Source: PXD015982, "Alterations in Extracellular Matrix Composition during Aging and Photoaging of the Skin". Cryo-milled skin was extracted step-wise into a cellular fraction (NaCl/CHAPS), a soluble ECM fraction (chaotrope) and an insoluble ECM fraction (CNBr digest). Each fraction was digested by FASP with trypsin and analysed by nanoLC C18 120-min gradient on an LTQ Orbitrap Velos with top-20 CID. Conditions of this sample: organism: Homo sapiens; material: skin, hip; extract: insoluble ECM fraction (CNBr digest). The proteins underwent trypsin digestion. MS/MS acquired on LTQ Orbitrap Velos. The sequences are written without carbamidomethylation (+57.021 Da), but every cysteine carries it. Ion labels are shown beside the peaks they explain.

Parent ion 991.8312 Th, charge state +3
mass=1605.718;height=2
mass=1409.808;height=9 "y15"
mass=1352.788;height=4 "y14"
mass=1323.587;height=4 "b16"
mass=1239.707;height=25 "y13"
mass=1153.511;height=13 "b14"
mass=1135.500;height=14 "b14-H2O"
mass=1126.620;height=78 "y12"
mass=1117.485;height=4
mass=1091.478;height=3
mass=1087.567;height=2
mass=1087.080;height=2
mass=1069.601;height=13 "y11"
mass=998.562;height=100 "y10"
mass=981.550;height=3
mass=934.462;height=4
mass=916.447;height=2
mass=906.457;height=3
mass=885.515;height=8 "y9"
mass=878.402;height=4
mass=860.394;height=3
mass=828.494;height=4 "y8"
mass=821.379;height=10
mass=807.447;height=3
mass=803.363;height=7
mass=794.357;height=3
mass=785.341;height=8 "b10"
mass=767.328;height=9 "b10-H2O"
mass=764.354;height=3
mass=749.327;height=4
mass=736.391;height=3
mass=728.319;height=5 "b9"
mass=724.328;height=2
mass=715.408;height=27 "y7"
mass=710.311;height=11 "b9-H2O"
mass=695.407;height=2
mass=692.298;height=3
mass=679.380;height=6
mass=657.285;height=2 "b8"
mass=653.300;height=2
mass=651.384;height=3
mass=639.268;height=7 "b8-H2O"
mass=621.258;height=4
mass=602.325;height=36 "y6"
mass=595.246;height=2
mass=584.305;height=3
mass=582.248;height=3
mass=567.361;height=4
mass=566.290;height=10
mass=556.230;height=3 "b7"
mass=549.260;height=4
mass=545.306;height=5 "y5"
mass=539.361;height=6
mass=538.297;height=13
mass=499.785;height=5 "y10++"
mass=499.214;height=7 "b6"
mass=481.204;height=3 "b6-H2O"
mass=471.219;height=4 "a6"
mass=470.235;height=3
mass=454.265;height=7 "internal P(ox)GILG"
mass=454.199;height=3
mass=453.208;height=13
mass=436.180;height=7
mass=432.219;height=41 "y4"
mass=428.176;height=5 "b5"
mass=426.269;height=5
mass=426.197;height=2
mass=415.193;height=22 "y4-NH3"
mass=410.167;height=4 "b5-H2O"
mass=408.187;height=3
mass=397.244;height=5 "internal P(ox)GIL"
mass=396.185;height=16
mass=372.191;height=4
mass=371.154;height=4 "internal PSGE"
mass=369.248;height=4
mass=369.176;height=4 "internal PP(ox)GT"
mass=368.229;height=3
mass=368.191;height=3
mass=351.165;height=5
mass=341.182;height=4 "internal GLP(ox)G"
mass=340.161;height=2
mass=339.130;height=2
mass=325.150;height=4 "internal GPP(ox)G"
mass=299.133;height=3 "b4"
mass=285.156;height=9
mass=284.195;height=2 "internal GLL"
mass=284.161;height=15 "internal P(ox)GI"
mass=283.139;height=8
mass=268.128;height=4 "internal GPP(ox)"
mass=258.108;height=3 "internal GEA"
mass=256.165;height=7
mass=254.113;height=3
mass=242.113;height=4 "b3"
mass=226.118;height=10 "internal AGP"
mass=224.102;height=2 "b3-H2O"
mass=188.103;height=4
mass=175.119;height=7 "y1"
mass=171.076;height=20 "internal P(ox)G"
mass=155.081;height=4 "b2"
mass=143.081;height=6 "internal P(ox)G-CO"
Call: GPSGEAGTAGPP(ox)GTP(ox)GP(ox)QGLLGAP(ox)GILGLP(ox)GSR (prob. 0.65)
Neutral mass: 2972.472 Da